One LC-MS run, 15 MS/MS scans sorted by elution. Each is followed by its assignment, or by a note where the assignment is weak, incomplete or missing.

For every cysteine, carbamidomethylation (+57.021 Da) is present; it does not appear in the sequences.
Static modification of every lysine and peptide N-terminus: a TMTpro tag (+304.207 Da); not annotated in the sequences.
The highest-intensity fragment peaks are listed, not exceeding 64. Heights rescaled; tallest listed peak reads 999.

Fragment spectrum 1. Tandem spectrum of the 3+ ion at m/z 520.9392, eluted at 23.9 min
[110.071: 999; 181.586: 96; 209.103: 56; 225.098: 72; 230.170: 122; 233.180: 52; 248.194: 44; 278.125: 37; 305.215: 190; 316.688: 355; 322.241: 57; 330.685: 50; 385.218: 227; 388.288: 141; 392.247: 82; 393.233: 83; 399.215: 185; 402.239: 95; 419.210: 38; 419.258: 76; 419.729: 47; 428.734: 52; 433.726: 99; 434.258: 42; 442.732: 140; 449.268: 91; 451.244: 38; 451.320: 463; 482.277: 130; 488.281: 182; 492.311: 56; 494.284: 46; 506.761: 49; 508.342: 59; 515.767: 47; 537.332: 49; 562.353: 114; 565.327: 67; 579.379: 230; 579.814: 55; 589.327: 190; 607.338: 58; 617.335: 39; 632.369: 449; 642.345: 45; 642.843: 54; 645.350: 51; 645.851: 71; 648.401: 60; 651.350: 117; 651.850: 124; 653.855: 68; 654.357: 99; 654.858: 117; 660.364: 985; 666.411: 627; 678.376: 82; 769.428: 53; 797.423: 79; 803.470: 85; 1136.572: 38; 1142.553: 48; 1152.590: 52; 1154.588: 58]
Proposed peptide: SGAS[+79.9663]AHSQK (high, 99%)
Modifications: phosphorylation on S4 | Theoretical neutral mass: 1559.7954 Da | Matched intensity: 58%
Ions assigned:
mz,ion
110.071,immonium H
209.103,int. AH
225.098,int. HS
305.215,tag ion
392.247,b1
393.233,y4-H2O²⁺
399.215,b6-H3PO4²⁺
402.239,y4²⁺
442.732,b7-H3PO4²⁺
449.268,b2
451.320,y1
488.281,p-H3PO4³⁺
492.311,a3
506.761,b8-H3PO4²⁺
562.353,y2-NH3
579.379,y2
589.327,b4-H3PO4
648.401,y3-H2O
660.364,b5-H3PO4
666.411,y3
797.423,b6-H3PO4
803.470,y4

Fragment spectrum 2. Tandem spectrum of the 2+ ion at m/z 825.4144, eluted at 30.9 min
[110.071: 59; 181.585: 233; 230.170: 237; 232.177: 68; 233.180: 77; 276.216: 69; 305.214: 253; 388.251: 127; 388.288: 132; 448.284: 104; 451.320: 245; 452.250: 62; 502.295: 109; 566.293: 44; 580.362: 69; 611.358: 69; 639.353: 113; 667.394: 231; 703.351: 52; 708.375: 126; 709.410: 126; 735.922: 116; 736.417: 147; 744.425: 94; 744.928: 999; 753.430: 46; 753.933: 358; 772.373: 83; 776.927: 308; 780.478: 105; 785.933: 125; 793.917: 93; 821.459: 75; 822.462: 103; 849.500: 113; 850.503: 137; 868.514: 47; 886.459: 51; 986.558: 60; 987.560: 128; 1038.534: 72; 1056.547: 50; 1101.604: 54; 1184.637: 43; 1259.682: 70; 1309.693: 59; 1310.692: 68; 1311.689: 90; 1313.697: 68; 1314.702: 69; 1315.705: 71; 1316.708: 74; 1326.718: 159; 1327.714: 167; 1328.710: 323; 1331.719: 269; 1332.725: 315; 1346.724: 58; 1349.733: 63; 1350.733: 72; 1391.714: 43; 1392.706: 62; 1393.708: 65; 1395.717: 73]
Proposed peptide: M[+15.9949]NHS[+79.9663]ISEK (fairly high, 90%)
Modifications: oxidation on M1 and phosphorylation on S4 | Theoretical neutral mass: 1648.8141 Da | Matched intensity: 19%
Ions assigned:
mz,ion
110.071,immonium H
305.214,tag ion
451.320,y1
452.250,b1
502.295,b2-CH4SO
566.293,b2
580.362,y2
639.353,b3-CH4SO
667.394,y3
703.351,b3
772.373,b4-H3PO4
780.478,y4
849.500,y5-H3PO4
986.558,y6-H3PO4

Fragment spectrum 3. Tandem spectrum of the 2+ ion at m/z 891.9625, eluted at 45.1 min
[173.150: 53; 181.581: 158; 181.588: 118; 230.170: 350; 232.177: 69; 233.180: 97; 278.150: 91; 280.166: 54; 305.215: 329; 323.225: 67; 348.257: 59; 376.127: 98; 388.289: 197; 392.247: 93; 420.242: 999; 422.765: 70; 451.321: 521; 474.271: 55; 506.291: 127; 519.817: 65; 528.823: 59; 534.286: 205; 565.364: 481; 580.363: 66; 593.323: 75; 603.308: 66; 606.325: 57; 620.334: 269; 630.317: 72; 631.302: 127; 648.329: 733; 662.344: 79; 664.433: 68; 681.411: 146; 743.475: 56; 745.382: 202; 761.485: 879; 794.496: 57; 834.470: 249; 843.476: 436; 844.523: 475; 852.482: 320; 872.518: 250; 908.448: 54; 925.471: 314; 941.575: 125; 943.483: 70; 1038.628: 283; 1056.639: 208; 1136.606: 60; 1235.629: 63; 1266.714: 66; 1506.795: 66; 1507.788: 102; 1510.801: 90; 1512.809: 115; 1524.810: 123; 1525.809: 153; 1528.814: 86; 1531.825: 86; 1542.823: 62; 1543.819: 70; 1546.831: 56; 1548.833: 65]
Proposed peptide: SNSS[+79.9663]QTITEK (medium, 70%); SNSSQT[+79.9663]ITEK (very low, 15%)
Ions assigned, taking the likeliest candidate:
mz,ion
305.215,tag ion
392.247,b1
451.321,y1
506.291,b2
580.363,y2
593.323,b3
630.317,y8-H2O²⁺
662.344,b4-H3PO4
681.411,y3
794.496,y4

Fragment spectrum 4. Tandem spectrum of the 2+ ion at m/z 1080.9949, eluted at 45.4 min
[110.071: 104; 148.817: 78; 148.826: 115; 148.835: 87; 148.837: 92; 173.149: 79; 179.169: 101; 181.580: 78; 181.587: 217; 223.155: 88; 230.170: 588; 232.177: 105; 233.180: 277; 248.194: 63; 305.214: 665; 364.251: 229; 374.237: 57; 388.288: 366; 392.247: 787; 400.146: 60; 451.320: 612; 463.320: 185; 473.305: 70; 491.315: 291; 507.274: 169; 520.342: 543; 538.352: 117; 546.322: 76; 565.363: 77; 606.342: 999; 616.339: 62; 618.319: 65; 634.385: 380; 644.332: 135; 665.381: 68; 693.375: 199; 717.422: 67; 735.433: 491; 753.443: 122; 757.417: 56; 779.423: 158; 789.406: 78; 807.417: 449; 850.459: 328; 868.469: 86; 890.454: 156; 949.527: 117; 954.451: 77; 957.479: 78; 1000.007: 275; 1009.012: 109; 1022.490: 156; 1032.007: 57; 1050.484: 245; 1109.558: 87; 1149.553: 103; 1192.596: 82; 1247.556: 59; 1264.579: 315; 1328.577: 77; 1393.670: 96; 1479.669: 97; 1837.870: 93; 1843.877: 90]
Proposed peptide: SVDSNM[+15.9949]CVDTNS[+79.9663]K (high, 99%)
Modifications: oxidation on M6 and phosphorylation on S12 | Theoretical neutral mass: 2159.9725 Da | Matched intensity: 63%
Ions assigned:
mz,ion
305.214,tag ion
364.251,a1
392.247,b1
451.320,y1
463.320,a2
473.305,b2-H2O
491.315,b2
520.342,y2-H3PO4
606.342,b3
618.319,y2
634.385,y3-H3PO4
665.381,a4
693.375,b4
735.433,y4-H3PO4
779.423,a5
789.406,b5-H2O
807.417,b5
850.459,y5-H3PO4
890.454,b6-CH4SO
949.527,y6-H3PO4
954.451,b6
1032.007,p-H3PO4²⁺
1050.484,b7-CH4SO
1109.558,y7-H3PO4
1149.553,b8-CH4SO
1264.579,b9-CH4SO
1328.577,b9
1479.669,b11-CH4SO

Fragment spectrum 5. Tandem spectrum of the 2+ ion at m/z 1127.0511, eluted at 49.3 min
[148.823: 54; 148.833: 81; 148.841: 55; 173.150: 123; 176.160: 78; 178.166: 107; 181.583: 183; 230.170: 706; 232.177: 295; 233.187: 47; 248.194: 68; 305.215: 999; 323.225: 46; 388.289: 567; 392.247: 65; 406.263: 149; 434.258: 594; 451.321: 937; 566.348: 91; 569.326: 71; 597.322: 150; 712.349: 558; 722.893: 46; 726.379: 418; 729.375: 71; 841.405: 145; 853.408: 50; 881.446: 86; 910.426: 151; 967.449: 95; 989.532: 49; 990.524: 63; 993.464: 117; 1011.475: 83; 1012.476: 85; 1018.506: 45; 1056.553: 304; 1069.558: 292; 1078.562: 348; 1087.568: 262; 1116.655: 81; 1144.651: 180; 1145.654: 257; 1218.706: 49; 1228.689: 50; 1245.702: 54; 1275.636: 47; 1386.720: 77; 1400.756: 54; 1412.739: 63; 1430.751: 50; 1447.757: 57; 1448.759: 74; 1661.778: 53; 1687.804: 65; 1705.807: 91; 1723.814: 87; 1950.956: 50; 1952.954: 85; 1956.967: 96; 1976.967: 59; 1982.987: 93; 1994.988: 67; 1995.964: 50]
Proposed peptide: EYDKTS[+79.9663]DCDK (high, 98%)
Modifications: phosphorylation on S6 | Theoretical neutral mass: 2252.0854 Da | Matched intensity: 45%
Ions assigned:
mz,ion
305.215,tag ion
406.263,a1
434.258,b1
451.321,y1
566.348,y2
569.326,a2
597.322,b2
712.349,b3
726.379,y3
841.405,y4
910.426,y9²⁺
1011.475,y6-H3PO4
1012.476,y6-H3PO4 13C
1116.655,a4
1144.651,b4
1245.702,b5

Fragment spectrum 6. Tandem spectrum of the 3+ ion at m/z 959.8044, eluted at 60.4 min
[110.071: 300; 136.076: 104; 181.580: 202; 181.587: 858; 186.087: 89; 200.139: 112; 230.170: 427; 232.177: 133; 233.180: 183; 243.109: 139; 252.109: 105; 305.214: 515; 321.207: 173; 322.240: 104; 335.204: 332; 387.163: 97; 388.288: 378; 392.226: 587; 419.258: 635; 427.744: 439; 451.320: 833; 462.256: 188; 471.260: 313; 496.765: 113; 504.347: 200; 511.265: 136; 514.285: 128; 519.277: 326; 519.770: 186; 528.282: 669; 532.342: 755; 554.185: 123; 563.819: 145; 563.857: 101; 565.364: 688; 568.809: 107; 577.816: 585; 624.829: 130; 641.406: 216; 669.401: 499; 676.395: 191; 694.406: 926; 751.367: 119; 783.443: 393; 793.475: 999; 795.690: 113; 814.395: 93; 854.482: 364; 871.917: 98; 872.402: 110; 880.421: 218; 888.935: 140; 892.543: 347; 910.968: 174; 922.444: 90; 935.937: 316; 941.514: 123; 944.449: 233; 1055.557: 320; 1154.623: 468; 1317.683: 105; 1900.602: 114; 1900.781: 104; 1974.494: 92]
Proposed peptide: NIHNASNVYS[+79.9663]DGSNQVVENK (medium, 75%); NIHNASNVYSDGS[+79.9663]NQVVENK (very low, 25%)
Ions assigned, taking the likeliest candidate:
mz,ion
110.071,immonium H
136.076,immonium Y
186.087,int. NA
243.109,int. NQ
252.109,int. HN
305.214,tag ion
335.204,b3²⁺
387.163,int. NASN
392.226,b4²⁺
419.258,b1
427.744,b5²⁺
451.320,y1
462.256,b6-H2O²⁺
471.260,b6²⁺
504.347,a2
519.277,b7-H2O²⁺
519.770,b7-NH3²⁺
528.282,b7²⁺
532.342,b2
565.364,y2
568.809,b8-H2O²⁺
577.816,b8²⁺
641.406,a3
669.401,b3
676.395,y3-H2O
694.406,y3
751.367,b11-H3PO4²⁺
783.443,b4
793.475,y4
854.482,b5
880.421,b14-H3PO4²⁺
892.543,y5
941.514,b6
944.449,b15-H3PO4²⁺
1055.557,b7
1154.623,b8
1317.683,b9

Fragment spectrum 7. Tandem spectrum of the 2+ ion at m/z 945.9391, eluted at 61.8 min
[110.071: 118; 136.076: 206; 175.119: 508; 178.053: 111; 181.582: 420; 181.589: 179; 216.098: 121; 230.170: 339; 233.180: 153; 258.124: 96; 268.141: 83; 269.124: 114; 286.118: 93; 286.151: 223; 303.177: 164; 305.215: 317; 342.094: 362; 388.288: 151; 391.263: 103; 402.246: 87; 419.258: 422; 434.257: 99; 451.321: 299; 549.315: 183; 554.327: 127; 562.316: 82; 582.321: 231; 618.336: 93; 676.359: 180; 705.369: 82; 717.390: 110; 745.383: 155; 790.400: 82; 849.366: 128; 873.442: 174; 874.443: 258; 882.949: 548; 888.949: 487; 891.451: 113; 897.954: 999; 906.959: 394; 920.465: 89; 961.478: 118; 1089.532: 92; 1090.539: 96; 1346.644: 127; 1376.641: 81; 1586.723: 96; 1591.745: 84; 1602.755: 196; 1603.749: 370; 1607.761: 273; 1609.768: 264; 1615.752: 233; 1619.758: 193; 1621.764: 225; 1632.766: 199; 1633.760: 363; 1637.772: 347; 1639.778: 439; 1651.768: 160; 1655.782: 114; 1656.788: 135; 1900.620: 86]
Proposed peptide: NYYQSQSS[+79.9663]FVQR (fairly high, 85%); NYYQSQS[+79.9663]SFVQR (very low, 10%)
Modifications: phosphorylation on S8 | Theoretical neutral mass: 1889.8634 Da | Matched intensity: 24%
Ions assigned, taking the likeliest candidate:
mz,ion
136.076,immonium Y
175.119,y1
286.151,y2-NH3
303.177,y2
305.215,tag ion
391.263,a1
402.246,y3
419.258,b1
549.315,y4
554.327,a2
582.321,b2
618.336,y5-H3PO4
705.369,y6-H3PO4
717.390,a3
745.383,b3
873.442,b4
920.465,y8-H3PO4

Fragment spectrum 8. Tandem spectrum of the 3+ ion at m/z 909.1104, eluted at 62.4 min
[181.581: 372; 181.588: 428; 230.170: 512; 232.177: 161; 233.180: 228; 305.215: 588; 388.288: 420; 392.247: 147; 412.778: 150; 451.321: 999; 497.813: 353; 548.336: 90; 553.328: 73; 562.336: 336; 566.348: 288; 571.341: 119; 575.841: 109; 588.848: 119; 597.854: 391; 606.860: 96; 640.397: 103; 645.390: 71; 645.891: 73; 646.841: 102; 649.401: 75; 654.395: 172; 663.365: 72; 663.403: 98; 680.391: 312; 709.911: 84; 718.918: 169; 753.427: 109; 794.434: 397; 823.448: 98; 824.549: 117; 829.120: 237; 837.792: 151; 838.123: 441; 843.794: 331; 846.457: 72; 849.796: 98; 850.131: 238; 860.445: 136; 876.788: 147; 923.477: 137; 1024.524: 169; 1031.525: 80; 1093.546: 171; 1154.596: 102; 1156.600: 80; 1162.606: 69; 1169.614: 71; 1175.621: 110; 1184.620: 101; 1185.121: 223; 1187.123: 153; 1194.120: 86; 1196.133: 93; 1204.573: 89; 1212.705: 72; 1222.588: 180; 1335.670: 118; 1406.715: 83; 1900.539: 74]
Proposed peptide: SKTS[+79.9663]EALES[+79.9663]TENNDK (fairly high, 90%); SKT[+79.9663]SEALES[+79.9663]TENNDK (very low, 5%)
Modifications: phosphorylation on S4 and phosphorylation on S9 | Theoretical neutral mass: 2724.3078 Da | Matched intensity: 46%
Ions assigned, taking the likeliest candidate:
mz,ion
305.215,tag ion
392.247,b1
412.778,b2²⁺
451.321,y1
497.813,b4-H3PO4²⁺
548.336,y2-H2O
562.336,b5-H3PO4²⁺
566.348,y2
597.854,b6-H3PO4²⁺
646.841,b6²⁺
654.395,b7-H3PO4²⁺
663.365,y3-NH3
680.391,y3
718.918,b8-H3PO4²⁺
794.434,y4
824.549,b2
923.477,y5
1024.524,y6
1093.546,y7-H3PO4
1222.588,y8-H3PO4
1335.670,y9-H3PO4
1406.715,y10-H3PO4

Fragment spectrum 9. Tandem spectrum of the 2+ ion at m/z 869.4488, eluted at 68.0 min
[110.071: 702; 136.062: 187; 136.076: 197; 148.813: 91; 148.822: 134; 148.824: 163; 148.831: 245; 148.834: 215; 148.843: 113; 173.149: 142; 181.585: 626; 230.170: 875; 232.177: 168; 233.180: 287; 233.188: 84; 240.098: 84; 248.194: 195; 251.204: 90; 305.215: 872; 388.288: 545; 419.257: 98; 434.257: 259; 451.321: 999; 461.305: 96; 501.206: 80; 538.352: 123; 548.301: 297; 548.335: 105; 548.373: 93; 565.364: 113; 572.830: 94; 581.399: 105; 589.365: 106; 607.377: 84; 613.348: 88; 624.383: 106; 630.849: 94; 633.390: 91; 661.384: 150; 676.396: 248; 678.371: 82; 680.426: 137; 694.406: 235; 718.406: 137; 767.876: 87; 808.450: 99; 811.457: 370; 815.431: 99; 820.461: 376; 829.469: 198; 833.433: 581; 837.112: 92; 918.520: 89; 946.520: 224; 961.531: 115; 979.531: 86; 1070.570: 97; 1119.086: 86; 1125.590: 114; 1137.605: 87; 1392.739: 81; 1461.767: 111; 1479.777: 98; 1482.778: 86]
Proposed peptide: ENIGDISS[+79.9663]SK (medium, 70%); ENIGDIS[+79.9663]SSK (very low, 25%)
Ions assigned, taking the likeliest candidate:
mz,ion
305.215,tag ion
434.257,b1
451.321,y1
538.352,y2
548.301,b2
607.377,y3-H3PO4
633.390,a3
661.384,b3
694.406,y4-H3PO4
718.406,b4
820.461,p-H3PO4²⁺
833.433,b5
918.520,a6
946.520,b6
979.531,y7-H3PO4

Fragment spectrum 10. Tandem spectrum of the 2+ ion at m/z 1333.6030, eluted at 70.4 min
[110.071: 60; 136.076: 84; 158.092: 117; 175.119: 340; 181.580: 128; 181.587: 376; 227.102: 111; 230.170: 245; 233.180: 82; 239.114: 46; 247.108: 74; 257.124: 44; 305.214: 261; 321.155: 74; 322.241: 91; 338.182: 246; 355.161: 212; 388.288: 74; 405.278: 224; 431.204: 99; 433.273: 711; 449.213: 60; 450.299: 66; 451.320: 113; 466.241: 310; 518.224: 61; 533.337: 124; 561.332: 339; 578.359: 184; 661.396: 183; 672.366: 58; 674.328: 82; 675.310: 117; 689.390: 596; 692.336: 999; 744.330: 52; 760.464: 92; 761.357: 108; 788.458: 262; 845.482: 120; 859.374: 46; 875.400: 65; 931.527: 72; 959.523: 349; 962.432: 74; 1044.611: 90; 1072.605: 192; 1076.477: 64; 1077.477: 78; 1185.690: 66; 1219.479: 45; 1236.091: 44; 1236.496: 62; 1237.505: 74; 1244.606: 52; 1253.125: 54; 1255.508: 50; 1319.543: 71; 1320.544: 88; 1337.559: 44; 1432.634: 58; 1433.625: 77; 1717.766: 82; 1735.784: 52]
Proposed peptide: QQQVGNIIM[+15.9949]CNSNS[+79.9663]PEQYR (high, 99%)
Modifications: oxidation on M9 and phosphorylation on S14 | Theoretical neutral mass: 2665.1950 Da | Matched intensity: 74%
Ions assigned:
mz,ion
136.076,immonium Y
158.092,y1-NH3
175.119,y1
227.102,int. PE
257.124,int. QQ
305.214,tag ion
321.155,y2-NH3
338.182,y2
355.161,int. PEQ
405.278,a1
433.273,b1
449.213,y3-NH3
466.241,y3
518.224,int. PEQY
533.337,a2
561.332,b2
661.396,a3
672.366,b3-NH3
674.328,y5-H2O
675.310,y5-NH3
689.390,b3
692.336,y5
760.464,a4
761.357,y6-H3PO4
788.458,b4
845.482,b5
875.400,y7-H3PO4
931.527,a6
959.523,b6
962.432,y8-H3PO4
1044.611,a7
1072.605,b7
1076.477,y9-H3PO4
1077.477,y9-H3PO4 13C
1185.690,b8
1236.496,y10-H3PO4
1237.505,y10-H3PO4 13C

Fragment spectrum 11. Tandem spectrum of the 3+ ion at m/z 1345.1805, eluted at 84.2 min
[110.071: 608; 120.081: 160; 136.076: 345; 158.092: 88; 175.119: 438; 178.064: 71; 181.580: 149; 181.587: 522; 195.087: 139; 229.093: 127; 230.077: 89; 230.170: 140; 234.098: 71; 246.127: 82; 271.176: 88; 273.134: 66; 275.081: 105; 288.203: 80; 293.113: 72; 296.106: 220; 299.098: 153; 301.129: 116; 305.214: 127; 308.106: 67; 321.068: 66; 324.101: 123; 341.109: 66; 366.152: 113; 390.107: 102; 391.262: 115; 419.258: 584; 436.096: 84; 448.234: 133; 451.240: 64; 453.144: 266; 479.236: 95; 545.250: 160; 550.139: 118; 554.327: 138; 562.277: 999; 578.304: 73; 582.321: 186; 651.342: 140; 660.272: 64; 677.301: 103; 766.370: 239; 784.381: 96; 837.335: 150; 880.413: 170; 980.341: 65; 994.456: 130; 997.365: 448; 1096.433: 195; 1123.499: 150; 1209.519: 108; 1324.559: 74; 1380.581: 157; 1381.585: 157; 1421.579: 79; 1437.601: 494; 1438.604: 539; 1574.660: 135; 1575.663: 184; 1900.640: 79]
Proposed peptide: NYS[+79.9663]DNNENDSFCYECYHGGNLVCCDNCIR (high, 99%)
Modifications: phosphorylation on S3 | Theoretical neutral mass: 4032.5228 Da | Matched intensity: 84%
Ions assigned:
mz,ion
110.071,immonium H
120.081,immonium F
136.076,immonium Y
158.092,y1-NH3
175.119,y1
195.087,int. HG
229.093,int. NN
230.077,int. DN
271.176,y2-NH3
273.134,int. YH-CO
275.081,int. NC
288.203,y2
293.113,int. YE
296.106,int. CY-CO
301.129,int. YH
305.214,tag ion
308.106,int. FC
321.068,int. CC
324.101,int. CY
366.152,int. HGGN
390.107,int. CDN
391.262,a1
419.258,b1
436.096,int. CCD
448.234,y3
453.144,int. CYE
545.250,y4-NH3
550.139,int. CCDN
554.327,a2
562.277,y4
582.321,b2
651.342,b3-H3PO4
660.272,y5-NH3
677.301,y5
766.370,b4-H3PO4
837.335,y6
880.413,b5-H3PO4
980.341,y7-NH3
994.456,b6-H3PO4
997.365,y7
1096.433,y8
1123.499,b7-H3PO4
1209.519,y9
1380.581,y11
1381.585,y11 13C
1437.601,y12
1438.604,y12 13C
1574.660,y13
1575.663,y13 13C

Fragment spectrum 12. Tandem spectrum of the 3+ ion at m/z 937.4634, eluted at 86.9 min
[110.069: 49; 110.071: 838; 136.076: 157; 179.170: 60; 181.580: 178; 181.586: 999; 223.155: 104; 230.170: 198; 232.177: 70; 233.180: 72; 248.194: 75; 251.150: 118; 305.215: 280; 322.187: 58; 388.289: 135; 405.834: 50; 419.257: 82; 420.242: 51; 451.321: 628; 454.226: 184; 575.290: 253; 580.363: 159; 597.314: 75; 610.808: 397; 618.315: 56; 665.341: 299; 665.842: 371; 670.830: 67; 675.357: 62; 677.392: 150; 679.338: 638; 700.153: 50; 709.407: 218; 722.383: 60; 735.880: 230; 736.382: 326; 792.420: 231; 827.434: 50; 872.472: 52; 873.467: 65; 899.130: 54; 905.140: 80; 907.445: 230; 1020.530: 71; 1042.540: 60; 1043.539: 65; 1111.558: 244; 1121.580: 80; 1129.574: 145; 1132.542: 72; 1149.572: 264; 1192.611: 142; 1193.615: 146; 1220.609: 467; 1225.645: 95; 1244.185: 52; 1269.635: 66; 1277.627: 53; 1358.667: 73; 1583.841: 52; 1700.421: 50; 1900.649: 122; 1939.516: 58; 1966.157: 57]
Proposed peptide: RTDDDIEAHLLSS[+79.9663]TYEEK (low, 45%); RTDDDIEAHLLSST[+79.9663]YEEK (very low, 35%); RTDDDIEAHLLS[+79.9663]STYEEK (very low, 15%)
Ions assigned, taking the likeliest candidate:
mz,ion
110.071,immonium H
136.076,immonium Y
223.155,int. HL-CO
251.150,int. HL
305.215,tag ion
322.187,int. AHL
451.321,y1
454.226,b5²⁺
575.290,b7²⁺
580.363,y2
610.808,b8²⁺
677.392,b3
679.338,b9²⁺
709.407,y3
735.880,b10²⁺
736.382,b10²⁺ 13C
792.420,b4
872.472,y4
907.445,b5
1020.530,b6
1042.540,y6-H3PO4
1043.539,y6-H3PO4 13C
1121.580,a7
1129.574,y7-H3PO4
1132.542,b7-NH3
1149.572,b7
1192.611,a8
1193.615,a8 13C
1220.609,b8
1583.841,b11

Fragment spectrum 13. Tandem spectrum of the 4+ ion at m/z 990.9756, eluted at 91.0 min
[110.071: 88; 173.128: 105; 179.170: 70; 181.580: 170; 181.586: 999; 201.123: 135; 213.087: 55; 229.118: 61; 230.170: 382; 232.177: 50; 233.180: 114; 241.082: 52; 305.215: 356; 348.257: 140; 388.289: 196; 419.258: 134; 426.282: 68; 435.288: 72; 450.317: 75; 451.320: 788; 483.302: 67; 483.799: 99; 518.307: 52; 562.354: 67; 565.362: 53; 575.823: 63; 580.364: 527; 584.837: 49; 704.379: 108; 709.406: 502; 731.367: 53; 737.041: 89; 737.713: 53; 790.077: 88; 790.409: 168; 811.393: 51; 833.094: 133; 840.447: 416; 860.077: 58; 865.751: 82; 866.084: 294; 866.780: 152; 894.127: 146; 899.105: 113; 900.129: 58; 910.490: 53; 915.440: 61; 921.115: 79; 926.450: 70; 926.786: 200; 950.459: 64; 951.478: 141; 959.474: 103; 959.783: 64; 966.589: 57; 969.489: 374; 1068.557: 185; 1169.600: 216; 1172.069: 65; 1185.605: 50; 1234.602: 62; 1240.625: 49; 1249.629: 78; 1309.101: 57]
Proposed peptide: NKNS[+79.9663]DKS[+79.9663]ETNDEEEVTVEMEEK (low, 45%); NKNSDKS[+79.9663]ET[+79.9663]NDEEEVTVEMEEK (very low, 20%); NKNS[+79.9663]DKSET[+79.9663]NDEEEVTVEMEEK (very low, 20%)
Ions assigned, taking the likeliest candidate:
mz,ion
305.215,tag ion
419.258,b1
426.282,b2²⁺
451.320,y1
483.302,b3²⁺
562.354,y2-H2O
580.364,y2
709.406,y3
840.447,y4
951.478,y5-H2O
969.489,y5
1068.557,y6
1169.600,y7

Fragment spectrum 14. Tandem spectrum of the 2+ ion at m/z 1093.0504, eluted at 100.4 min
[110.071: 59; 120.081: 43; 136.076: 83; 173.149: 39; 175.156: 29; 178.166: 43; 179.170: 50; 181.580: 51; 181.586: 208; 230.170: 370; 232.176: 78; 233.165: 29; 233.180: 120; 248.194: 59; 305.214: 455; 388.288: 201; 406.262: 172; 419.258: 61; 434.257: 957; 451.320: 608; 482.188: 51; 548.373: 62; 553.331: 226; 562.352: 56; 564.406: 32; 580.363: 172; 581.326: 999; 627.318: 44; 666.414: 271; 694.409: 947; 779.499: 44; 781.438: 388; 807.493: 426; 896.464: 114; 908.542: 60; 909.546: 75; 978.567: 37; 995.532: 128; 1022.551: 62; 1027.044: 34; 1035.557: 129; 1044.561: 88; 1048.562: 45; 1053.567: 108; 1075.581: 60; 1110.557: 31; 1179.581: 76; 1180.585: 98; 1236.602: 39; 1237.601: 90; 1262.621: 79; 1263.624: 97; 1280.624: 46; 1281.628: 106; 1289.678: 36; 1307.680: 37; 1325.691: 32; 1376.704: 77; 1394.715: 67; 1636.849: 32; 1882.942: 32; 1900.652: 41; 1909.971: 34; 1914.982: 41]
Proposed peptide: EFIITS[+79.9663]DVDSNEK (high, 98%)
Modifications: phosphorylation on S6 | Theoretical neutral mass: 2184.0848 Da | Matched intensity: 67%
Ions assigned:
mz,ion
120.081,immonium F
305.214,tag ion
406.262,a1
434.257,b1
451.320,y1
553.331,a2
562.352,y2-H2O
580.363,y2
581.326,b2
666.414,a3
694.409,b3
779.499,a4
781.438,y4
807.493,b4
896.464,y5
908.542,b5
995.532,y6
1110.557,y7
1179.581,y8-H3PO4
1180.585,y8-H3PO4 13C
1280.624,y9-H3PO4

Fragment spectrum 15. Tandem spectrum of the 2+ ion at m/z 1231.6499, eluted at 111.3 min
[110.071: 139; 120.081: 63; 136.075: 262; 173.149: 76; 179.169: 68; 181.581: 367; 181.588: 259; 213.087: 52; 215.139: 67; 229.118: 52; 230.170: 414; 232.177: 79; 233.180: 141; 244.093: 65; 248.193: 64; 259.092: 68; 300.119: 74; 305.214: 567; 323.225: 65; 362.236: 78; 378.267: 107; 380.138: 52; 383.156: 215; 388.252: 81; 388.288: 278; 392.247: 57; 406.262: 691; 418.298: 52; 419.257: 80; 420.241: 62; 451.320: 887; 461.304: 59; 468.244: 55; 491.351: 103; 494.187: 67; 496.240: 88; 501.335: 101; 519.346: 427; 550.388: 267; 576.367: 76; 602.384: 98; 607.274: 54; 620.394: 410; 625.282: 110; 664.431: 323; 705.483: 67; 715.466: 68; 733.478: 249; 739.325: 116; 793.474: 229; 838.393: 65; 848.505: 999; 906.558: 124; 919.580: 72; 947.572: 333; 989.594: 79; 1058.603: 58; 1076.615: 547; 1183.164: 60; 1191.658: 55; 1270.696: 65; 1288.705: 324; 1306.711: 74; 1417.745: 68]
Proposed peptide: TITLDVEPSDT[+79.9663]IENVK (medium, 70%); TITLDVEPS[+79.9663]DTIENVK (very low, 25%)
Ions assigned, taking the likeliest candidate:
mz,ion
215.139,int. IT
229.118,int. LD
244.093,int. EN
300.119,int. PSD
305.214,tag ion
378.267,a1
406.262,b1
451.320,y1
491.351,a2
501.335,b2-H2O
519.346,b2
550.388,y2
602.384,b3-H2O
620.394,b3
664.431,y3
705.483,a4
715.466,b4-H2O
733.478,b4
793.474,y4
848.505,b5
906.558,y5
919.580,a6
947.572,b6
989.594,y6-H3PO4
1058.603,b7-H2O
1076.615,b7
1191.658,y8-H3PO4
1288.705,y9-H3PO4
1417.745,y10-H3PO4

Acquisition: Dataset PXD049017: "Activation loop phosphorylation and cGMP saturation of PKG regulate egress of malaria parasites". In terms of species, the sample is from Plasmodium falciparum 3D7. Sample details: strain: 3D7; material: schizonts; treatment: compound 2 for 2 h then washout for 15 min; extract: phosphopeptides (SMOAC TiO2 and Fe-NTA), high pH reversed-phase fraction; tmt mix: PKG-GFP control, pkg T695A and pkg T695E lines (rapamycin treated), 3 biological x 2 technical replicates; fraction: 4. Proteins were digested with trypsin. Acquisition: HCD on Orbitrap Eclipse.